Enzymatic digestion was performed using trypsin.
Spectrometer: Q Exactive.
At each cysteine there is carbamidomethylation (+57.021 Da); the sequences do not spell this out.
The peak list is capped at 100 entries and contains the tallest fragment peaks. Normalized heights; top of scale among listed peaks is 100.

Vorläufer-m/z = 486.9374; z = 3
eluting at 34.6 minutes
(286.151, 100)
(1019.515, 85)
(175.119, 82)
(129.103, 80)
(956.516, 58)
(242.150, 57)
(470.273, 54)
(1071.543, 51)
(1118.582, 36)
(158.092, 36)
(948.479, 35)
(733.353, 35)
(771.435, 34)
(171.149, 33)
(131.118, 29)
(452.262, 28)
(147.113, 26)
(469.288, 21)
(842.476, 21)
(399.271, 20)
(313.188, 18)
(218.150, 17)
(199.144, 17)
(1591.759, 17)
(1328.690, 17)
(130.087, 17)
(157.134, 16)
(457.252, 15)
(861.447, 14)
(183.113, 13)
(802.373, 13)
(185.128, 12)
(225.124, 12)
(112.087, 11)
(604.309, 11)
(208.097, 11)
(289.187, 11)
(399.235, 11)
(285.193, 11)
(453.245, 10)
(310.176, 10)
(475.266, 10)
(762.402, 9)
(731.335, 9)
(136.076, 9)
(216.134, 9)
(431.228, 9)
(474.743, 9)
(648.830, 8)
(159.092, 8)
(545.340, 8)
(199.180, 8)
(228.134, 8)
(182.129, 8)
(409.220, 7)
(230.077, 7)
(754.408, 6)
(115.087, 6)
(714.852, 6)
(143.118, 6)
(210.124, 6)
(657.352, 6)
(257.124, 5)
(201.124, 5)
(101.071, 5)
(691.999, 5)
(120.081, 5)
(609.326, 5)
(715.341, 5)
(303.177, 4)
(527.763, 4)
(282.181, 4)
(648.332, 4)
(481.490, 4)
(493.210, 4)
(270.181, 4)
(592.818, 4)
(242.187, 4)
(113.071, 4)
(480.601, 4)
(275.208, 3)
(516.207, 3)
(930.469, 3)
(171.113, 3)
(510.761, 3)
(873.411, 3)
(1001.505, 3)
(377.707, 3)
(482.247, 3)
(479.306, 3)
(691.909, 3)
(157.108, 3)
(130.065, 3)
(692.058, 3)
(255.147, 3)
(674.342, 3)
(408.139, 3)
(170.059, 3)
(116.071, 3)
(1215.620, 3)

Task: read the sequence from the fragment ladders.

In neutral form, the 3+ precursor at m/z 486.9374 has a mass of 1457.790 Da.

y fragments, read from the C-terminus, starting with one water and one proton (19.018):
y1 147.113: +128.095 = K
y2 218.150: +71.037 = A
y3 289.187: +71.037 = A
y4 475.266: +186.079 = W
y5 604.309: +129.043 = E
y6 733.353: +129.044 = E
y7 861.447: +128.094 = K
y8 948.479: +87.032 = S
y9 1019.515: +71.036 = A
y10 1118.582: +99.067 = V
Mass difference, last y ion to MH+: 340.22 = an unresolved gap

These steps get as far as [340.22]VASKEEWAAK, leaving the gaps open.

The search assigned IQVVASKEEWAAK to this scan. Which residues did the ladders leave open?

The gap of 340.22 is IQV, calculated 340.211.
The whole peptide comes to 1457.788 Da, against 1457.790 measured.

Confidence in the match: confident, 99%
Labelled peaks: Imm-Q = 101.071 | y1-18 = 129.103 | y1-17 = 130.087 | y1 = 147.113 | Imm-W = 159.092 | y2-17 = 201.124 | y2 = 218.150 | b2-17 = 225.124 | b2 = 242.150 | internal VVA = 270.181 | y3 = 289.187 | y7^2 = 431.228 | y8^2 = 474.743 | y4 = 475.266 | internal EEWA = 516.207 | y5 = 604.309 | y11^2 = 609.326 | b12-17^2 = 648.332 | y6-18 = 715.341 | y6 = 733.353 | y7 = 861.447 | y8-18 = 930.469 | y8 = 948.479 | y9-18 = 1001.505 | y9 = 1019.515 | y10 = 1118.582 | y12-17 = 1328.690